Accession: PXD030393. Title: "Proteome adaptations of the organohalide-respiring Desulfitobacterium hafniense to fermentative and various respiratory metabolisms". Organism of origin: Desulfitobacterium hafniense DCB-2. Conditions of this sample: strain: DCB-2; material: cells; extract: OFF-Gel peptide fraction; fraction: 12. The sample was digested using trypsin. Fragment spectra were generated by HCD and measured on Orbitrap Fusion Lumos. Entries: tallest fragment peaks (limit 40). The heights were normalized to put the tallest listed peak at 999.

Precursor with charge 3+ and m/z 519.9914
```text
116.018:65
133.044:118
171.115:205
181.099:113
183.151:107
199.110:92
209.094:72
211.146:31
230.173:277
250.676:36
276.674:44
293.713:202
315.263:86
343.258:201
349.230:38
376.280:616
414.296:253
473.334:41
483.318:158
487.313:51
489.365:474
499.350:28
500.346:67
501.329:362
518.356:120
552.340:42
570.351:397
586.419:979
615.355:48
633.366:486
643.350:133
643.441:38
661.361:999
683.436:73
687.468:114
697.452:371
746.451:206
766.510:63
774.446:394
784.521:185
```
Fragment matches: y1 +K(+229.16) at 376.280, y2 +L at 489.365, y3 +P at 586.419, y3 2+ at 293.713, y4 +T at 687.468, y5 +P at 784.521, b1 +(+229.16)-I at 343.258, b2 +A at 414.296, b3 +S at 501.329, b4 +C(+57.02) at 661.361, b5 +L at 774.446, y5-H2O at 766.510, b3-H2O at 483.318, b4-H2O at 643.350, a1 at 315.263, a3 at 473.334, a4 at 633.366, a5 at 746.451, internal PT-CO at 171.115, internal PT-H2O at 181.099, internal LP-CO at 183.151, internal PT at 199.110, internal LP at 211.146, imm. C(cam) at 133.044, tag ion at 230.173
Plausible peptides:
1. (+229.16)-IASC(+57.02)LPTPLK(+229.16) (firm, 99%)
Mods: a TMT 6/10/11-plex tag on the N-terminus, carbamidomethylation on C4 and a TMT 6/10/11-plex tag on K10 | Formula: C65[13C]8H126N14[15N]2O18S | Precursor mass error: +10.1 ppm | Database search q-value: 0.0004 | Source protein: ATP-dependent endonuclease of the OLD family-like protein (Dhaf_4449, B8FVQ2) | Position in protein: 137-146 | Observed mass: 1556.952 Da